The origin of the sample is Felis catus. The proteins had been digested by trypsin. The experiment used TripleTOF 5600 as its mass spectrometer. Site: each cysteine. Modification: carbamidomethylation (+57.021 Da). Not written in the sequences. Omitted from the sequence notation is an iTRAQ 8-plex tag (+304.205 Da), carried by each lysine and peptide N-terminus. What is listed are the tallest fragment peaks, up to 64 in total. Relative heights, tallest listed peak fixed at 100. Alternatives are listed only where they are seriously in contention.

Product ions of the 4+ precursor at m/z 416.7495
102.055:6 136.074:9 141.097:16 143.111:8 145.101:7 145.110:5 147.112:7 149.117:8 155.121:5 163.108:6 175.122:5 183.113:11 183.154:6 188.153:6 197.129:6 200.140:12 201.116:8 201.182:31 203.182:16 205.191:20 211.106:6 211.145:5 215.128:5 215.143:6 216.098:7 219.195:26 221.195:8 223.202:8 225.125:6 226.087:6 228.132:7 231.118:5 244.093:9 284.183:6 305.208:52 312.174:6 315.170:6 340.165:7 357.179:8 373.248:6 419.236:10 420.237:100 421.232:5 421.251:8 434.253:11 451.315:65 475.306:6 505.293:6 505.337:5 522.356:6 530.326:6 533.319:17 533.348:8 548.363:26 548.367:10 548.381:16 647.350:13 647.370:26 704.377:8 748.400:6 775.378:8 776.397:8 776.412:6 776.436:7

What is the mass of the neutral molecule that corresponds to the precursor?
Taking the proton mass 1.00728 off the m/z and then multiplying by 4 gives 1662.969 Da.

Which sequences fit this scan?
{"DINELNLPK": 0.99}

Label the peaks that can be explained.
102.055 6 immonium E
136.074 9 ?
141.097 16 ?
143.111 8 ?
145.101 7 ?
145.110 5 ?
147.112 7 ?
149.117 8 ?
155.121 5 ?
163.108 6 ?
175.122 5 ?
183.113 11 ?
183.154 6 ?
188.153 6 ?
197.129 6 ?
200.140 12 ?
201.116 8 ?
201.182 31 ?
203.182 16 ?
205.191 20 ?
211.106 6 ?
211.145 5 ?
215.128 5 ?
215.143 6 ?
216.098 7 ?
219.195 26 ?
221.195 8 ?
223.202 8 ?
225.125 6 ?
226.087 6 ?
228.132 7 ?
231.118 5 ?
244.093 9 ?
284.183 6 ?
305.208 52 ?
312.174 6 ?
315.170 6 ?
340.165 7 ?
357.179 8 ?
373.248 6 ?
419.236 10 ?
420.237 100 b_1
421.232 5 ?
421.251 8 ?
434.253 11 ?
451.315 65 y_1
475.306 6 ?
505.293 6 ?
505.337 5 ?
522.356 6 ?
530.326 6 ?
533.319 17 b_2
533.348 8 ?
548.363 26 ?
548.367 10 y_2
548.381 16 ?
647.350 13 ?
647.370 26 b_3
704.377 8 ?
748.400 6 ?
775.378 8 ?
776.397 8 ?
776.412 6 b_4
776.436 7 ?

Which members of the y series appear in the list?
y1 and y2.

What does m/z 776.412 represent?
m/z 776.412 is labelled b_4, which refers to the first 4 residues (DINE), charge 1+.

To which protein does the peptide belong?
Ubiquitin conjugating enzyme E2 M (UBE2M, A0ABI8APN5), residues 104 to 112.

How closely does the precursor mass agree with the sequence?
Theory gives m/z 416.7514; the error is then -4.6 ppm.